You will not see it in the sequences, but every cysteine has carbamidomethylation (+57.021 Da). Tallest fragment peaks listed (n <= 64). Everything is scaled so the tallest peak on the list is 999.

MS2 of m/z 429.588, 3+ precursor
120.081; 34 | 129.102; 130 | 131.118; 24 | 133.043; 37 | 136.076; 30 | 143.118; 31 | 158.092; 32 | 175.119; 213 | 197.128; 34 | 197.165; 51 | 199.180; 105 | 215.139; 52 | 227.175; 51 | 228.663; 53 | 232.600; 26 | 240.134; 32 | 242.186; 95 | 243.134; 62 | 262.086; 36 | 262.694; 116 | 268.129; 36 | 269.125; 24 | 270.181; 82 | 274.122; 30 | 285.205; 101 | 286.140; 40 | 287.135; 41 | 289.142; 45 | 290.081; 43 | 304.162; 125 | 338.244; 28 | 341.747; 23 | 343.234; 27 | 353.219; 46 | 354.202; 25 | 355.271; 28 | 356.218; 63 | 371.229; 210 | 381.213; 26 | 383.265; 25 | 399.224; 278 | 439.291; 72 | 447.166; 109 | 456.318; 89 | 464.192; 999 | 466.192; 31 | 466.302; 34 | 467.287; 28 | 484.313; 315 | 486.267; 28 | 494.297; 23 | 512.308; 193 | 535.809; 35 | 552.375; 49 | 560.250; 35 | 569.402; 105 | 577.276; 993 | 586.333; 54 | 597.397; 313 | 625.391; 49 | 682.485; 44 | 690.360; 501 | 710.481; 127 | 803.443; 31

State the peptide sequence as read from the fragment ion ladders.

In neutral form, the 3+ precursor at m/z 429.588 has a mass of 1285.742 Da.

The y-ion series, read from the C-terminus, with a start of 19.018 (water plus a proton):
y1 175.119: +156.101 = R
y2 304.162: +129.043 = E
y3 464.192: +160.030 = C(+57.02)
y4 577.276: +113.084 = L/I
y5 690.360: +113.084 = L/I
y6 803.443: +113.083 = L/I
From the last y ion to the whole peptide (MH+): 483.31 = unidentified residues

b fragments, read from the N-terminus, starting with one proton (1.007):
b2 242.186: +241.179 = maybe K + L/I; order not shown
b3 371.229: +129.043 = E
b4 484.313: +113.084 = L/I
b5 597.397: +113.084 = L/I
b6 710.481: +113.084 = L/I

Combined: (241.179 Da)ELLLLCER. These steps give only the mass of each gap. I and L are not distinguished.

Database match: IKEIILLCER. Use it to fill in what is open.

IK weighs 241.179, for the gap of 241.179.
Peptide mass: 1285.743 Da (calculated).

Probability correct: 99%
Fragment matches: 133.043 [C(cam) immonium] | 158.092 [y1-NH3] | 175.119 [y1] | 199.180 [int. II-CO] | 215.139 [int. EI-CO] | 227.175 [int. II] | 232.600 [y3^2] | 242.186 [b2] | 243.134 [int. EI] | 262.086 [int. CE-CO] | 274.122 [int. LC] | 287.135 [y2-NH3] | 289.142 [y4^2] | 290.081 [int. CE] | 304.162 [y2] | 343.234 [a3] | 353.219 [b3-H2O] | 354.202 [b3-NH3] | 356.218 [int. EII] | 371.229 [b3] | 447.166 [y3-NH3] | 456.318 [a4] | 464.192 [y3] | 466.302 [b4-H2O] | 467.287 [b4-NH3] | 484.313 [b4] | 560.250 [y4-NH3] | 569.402 [a5] | 577.276 [y4] | 597.397 [b5] | 682.485 [a6] | 690.360 [y5] | 710.481 [b6] | 803.443 [y6]